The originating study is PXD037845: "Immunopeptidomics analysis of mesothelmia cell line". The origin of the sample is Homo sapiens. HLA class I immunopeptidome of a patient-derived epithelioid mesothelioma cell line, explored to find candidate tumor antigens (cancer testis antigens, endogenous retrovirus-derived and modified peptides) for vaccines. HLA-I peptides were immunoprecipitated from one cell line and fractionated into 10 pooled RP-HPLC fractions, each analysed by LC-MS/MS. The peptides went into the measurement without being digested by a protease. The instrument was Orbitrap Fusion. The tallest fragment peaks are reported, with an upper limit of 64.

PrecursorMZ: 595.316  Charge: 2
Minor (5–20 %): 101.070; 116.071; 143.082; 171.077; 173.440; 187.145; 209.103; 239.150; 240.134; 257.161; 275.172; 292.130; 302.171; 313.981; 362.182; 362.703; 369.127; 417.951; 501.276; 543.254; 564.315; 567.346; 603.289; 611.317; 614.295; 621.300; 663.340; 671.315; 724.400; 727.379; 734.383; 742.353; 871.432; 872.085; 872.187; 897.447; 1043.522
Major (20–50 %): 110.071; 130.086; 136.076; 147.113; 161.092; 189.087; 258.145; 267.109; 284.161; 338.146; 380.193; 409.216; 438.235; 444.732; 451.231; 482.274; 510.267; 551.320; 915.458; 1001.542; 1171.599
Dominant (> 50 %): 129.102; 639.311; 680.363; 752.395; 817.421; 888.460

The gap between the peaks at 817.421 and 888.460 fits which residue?
A residue mass of 71.037, that of alanine (A), matches the observed gap of 71.039.

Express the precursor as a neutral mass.
1188.617 Da, from (m/z − 1.00728) × 2.

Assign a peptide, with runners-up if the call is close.
STIAHEIYQK
Reliability: near certain, 99%

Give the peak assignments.
888.460 y(7)+, 639.311 b(6)+, 752.395 b(7)+, 817.421 y(6)+, 680.363 y(5)+, 129.102 y(1)-H2O+, 915.458 b(8)+, 451.231 internal IAHE, 284.161 b(3)-H2O+, 338.146 internal AHE, 438.235 y(3)+, 189.087 b(2)+, 258.145 y(2)-NH3+, 147.113 y(1)+, 510.267 b(5)+, 110.071 H immonium, 136.076 Y immonium, 409.216 y(6)++, 551.320 y(4)+, 1001.542 y(8)+, 267.109 internal HE, 444.732 y(7)++, 482.274 a(5)+, 380.193 internal HEI, 130.086 y(1)-NH3+, 161.092 a(2)+, 543.254 internal HEIY, 257.161 y(2)-H2O+, 209.103 internal AH, 501.276 y(8)++, 362.182 internal HEI-H2O, 734.383 b(7)-H2O+, 871.432 y(7)-NH3+, 101.070 Q immonium, 724.400 a(7)+, 621.300 b(6)-H2O+, 292.130 internal YQ, 897.447 b(8)-H2O+, 275.172 y(2)+, 171.077 b(2)-H2O+, 611.317 a(6)+, 663.340 y(5)-NH3+, 1043.522 b(9)+, 302.171 b(3)+

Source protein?
Abnormal spindle-like microcephaly-associated protein (ASPM, Q8IZT6), residues 355 to 364.

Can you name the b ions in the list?
b2, b3, b5, b6, b7, b8 and b9.